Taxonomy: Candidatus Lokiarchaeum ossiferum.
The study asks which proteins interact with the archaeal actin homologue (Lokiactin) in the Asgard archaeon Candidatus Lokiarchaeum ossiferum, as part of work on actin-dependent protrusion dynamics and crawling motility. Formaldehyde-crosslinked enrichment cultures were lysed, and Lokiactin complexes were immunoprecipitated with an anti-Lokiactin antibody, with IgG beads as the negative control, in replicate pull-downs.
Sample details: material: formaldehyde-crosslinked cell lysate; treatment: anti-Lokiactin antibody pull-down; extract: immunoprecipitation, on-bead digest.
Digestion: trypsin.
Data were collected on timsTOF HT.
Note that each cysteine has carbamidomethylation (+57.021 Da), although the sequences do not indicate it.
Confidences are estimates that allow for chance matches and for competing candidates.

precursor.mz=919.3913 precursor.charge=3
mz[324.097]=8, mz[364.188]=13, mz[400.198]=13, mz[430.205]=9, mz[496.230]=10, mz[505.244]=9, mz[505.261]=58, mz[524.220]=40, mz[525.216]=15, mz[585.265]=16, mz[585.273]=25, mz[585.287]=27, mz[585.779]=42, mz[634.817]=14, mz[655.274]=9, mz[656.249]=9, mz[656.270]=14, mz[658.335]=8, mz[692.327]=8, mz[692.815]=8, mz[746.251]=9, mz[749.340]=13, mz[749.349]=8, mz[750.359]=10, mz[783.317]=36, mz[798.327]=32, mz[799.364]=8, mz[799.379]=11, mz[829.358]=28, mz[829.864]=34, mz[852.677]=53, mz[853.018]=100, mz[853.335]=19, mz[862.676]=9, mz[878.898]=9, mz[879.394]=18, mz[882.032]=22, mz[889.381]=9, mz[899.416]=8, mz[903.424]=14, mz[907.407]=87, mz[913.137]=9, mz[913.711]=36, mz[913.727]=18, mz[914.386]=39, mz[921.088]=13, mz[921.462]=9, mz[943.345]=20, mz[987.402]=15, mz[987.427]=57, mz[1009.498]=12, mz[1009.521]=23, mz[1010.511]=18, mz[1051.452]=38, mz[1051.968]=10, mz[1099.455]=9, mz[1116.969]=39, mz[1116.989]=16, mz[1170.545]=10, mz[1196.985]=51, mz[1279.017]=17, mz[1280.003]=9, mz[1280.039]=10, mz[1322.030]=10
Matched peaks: y7 = 799.379, y7²⁺ = 400.198, y9 +PI = 1009.521, y9²⁺ = 505.261, y10²⁺ +C = 585.273, y11²⁺ +V = 634.817, y12²⁺ +D = 692.327, y13²⁺ +N = 749.349, y14²⁺ +C = 829.358, y15²⁺ +V = 878.898, y16²⁺ +G = 907.407, y17²⁺ +C = 987.427, y18²⁺ +Q = 1051.452, y19²⁺ +M = 1116.969, y20²⁺ +C = 1196.985, y20³⁺ = 798.327, y21³⁺ +Y = 852.677, y22²⁺ +S = 1322.030, b3 +LSY = 364.188, b4 +C = 524.220, b6 +MQ = 783.317, b7 +C = 943.345, b9 +GV = 1099.455, precursor-NH3³⁺ = 913.711, y14²⁺ M+1 = 829.864, y21³⁺ M+1 = 853.018, y15²⁺ M+1 = 879.394
Best hit: LSYCMQCGVCNDVCPISQQHGSR - near certain, 99%
Molecular formula: C109H174N36O38S5
Calculated monoisotopic mass: 2755.1393 Da
Explained intensity: 63%
Protein match: H(2):CoB-CoM heterodisulfide,ferredoxin reductase subunit C (NEF87_001641, A0ABY6HPB4)
Residues: 22-44
Organism: Candidatus Lokiarchaeum
Precursor neutral mass: 2755.152 Da
Stretches of unproven order: P15-I16, S17-R23